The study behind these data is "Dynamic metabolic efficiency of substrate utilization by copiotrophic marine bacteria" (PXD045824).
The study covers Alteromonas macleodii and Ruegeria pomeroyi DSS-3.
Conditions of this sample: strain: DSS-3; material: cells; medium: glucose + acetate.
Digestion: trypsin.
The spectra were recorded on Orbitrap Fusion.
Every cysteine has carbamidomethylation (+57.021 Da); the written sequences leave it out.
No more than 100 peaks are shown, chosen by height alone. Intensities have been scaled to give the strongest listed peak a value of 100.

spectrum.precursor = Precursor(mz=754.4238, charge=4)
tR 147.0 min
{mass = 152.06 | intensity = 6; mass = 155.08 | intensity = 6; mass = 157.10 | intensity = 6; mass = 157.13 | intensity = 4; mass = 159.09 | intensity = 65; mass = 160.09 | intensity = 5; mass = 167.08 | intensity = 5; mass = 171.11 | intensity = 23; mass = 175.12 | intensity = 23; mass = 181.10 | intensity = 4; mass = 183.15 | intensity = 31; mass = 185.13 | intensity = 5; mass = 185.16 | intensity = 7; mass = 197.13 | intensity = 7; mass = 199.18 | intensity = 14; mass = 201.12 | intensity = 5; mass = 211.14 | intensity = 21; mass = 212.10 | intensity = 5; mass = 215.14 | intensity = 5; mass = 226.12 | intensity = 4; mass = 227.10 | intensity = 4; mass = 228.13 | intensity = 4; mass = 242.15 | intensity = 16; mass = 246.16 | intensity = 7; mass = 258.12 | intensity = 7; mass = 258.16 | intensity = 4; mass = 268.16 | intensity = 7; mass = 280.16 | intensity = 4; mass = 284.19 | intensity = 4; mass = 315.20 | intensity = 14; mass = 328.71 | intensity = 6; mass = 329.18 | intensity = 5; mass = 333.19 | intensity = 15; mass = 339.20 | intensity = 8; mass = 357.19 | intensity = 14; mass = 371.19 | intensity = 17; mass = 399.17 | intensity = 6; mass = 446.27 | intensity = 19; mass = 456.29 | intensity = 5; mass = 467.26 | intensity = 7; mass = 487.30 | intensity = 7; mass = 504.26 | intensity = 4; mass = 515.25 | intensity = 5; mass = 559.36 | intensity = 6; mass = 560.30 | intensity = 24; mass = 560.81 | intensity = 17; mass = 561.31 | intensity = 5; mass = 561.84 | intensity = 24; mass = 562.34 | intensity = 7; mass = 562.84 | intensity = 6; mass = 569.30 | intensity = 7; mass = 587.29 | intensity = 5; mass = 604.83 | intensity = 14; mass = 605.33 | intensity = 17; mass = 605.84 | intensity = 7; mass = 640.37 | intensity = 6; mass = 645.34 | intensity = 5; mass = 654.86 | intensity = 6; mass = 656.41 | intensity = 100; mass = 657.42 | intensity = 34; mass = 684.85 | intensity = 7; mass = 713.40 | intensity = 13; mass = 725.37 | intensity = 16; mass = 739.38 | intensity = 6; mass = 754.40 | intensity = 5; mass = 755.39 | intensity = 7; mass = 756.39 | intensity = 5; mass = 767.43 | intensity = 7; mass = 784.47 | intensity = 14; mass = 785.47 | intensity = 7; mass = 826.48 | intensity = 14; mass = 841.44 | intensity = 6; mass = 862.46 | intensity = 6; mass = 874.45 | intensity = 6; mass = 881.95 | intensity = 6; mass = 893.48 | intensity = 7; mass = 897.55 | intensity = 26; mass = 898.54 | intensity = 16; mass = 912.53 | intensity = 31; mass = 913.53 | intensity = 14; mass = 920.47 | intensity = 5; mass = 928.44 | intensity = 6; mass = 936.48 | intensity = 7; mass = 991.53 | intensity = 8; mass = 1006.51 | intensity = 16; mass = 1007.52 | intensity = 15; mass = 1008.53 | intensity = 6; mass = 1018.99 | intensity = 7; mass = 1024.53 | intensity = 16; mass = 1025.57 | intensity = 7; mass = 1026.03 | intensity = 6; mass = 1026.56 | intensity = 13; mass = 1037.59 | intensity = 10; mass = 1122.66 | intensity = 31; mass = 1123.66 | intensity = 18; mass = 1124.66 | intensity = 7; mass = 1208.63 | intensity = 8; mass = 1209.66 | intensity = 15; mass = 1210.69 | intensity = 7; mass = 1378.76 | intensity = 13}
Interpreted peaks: 175.12 (y1 +R), 246.16 (y2 +A), 333.19 (y3 +S), 446.27 (y4 +I), 559.36 (y5 +I), 656.41 (y6 +P), 328.71 (y6(2+)), 784.47 (y7 +Q), 912.53 (y9 +GA), 1122.66 (y11 +PL), 561.84 (y11(2+)), 171.11 (b2 +IG), 242.15 (b3 +A), 371.19 (b4 +E), 640.37 (b7 +LGV), 1024.53 (b11), 1378.76 (b15), 767.43 (y7-NH3), 1037.59 (y21-H2O(2+)), 1006.51 (b11-H2O), 157.10 (internal GV), 157.13 (internal LA-CO), 183.15 (internal PL-CO), 185.13 (internal LA), 197.13 (internal TL-H2O), 201.12 (internal IS), 211.14 (internal PL), 215.14 (internal TL), 226.12 (internal QP), 258.12 (internal AW), 268.16 (internal PLG), 329.18 (internal VAAS), 339.20 (internal QPI), 357.19 (internal VAW), 467.26 (internal PLGAQ), 159.09 (immonium W), 160.09 (immonium W isotope), 562.34 (y11(2+) isotope), 562.84 (y11(2+) 2nd isotope), 657.42 (y6 isotope), 785.47 (y7 isotope), 913.53 (y9 isotope), 1007.52 (b11-H2O isotope), 1008.53 (b11-H2O 2nd isotope), 1123.66 (y11 isotope), 1124.66 (y11 2nd isotope)
Best match: IGAELGVDPATLAVAWVAASPLGAQPIISAR
Confidence: 99%
PTMs: none
Molecular formula: C137H224N36O40
Calculated mass: 3013.6601 Da
Mass error: +2.0 ppm
Backbone bonds with an ion: 15 of 30
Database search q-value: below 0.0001
Organism: Ruegeria pomeroyi